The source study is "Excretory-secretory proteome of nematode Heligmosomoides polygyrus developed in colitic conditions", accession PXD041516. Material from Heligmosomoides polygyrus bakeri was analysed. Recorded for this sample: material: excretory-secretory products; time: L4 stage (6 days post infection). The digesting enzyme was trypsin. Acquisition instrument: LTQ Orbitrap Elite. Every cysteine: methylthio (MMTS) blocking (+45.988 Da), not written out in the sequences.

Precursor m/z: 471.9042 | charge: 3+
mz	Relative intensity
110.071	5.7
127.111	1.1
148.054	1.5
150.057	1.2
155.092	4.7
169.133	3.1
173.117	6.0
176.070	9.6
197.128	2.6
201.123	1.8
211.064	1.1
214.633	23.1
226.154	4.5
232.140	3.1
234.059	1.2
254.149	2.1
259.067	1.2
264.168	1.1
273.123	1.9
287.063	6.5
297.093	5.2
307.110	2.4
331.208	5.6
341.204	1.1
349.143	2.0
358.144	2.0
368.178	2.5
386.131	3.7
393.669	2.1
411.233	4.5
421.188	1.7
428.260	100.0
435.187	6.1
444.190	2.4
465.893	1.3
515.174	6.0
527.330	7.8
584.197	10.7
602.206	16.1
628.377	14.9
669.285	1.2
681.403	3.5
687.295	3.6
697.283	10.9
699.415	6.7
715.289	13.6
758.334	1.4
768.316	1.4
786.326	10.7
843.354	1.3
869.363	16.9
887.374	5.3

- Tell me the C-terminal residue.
  Arginine, i.e. R.

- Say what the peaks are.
  232.140 = y2; 331.208 = y3; 428.260 = y4; 214.633 = y4²⁺; 527.330 = y5; 264.168 = y5²⁺; 628.377 = y6; 699.415 = y7; 287.063 = b2; 386.131 = b3; 515.174 = b4; 602.206 = b5; 715.289 = b6; 358.144 = b6²⁺; 786.326 = b7; 393.669 = b7²⁺; 887.374 = b8; 444.190 = b8²⁺; 411.233 = y4-NH3; 681.403 = y7-H2O; 341.204 = y7-H2O²⁺; 584.197 = b5-H2O; 697.283 = b6-H2O; 349.143 = b6-H2O²⁺; 768.316 = b7-H2O; 869.363 = b8-H2O; 435.187 = b8-H2O²⁺; 259.067 = a2; 687.295 = a6; 758.334 = a7; 169.133 = internal VP-CO; 197.128 = internal VP; 201.123 = internal SL; 254.149 = internal PVG; 110.071 = imm H

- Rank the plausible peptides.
  1) HCVESLATVPVGR (very high, 99%)

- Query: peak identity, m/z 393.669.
  m/z 393.669 is due to b7²⁺, that is, the first 7 residues (HCVESLA), charge 2+.

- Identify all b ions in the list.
  b2, b3, b4, b5, b6, b7 and b8.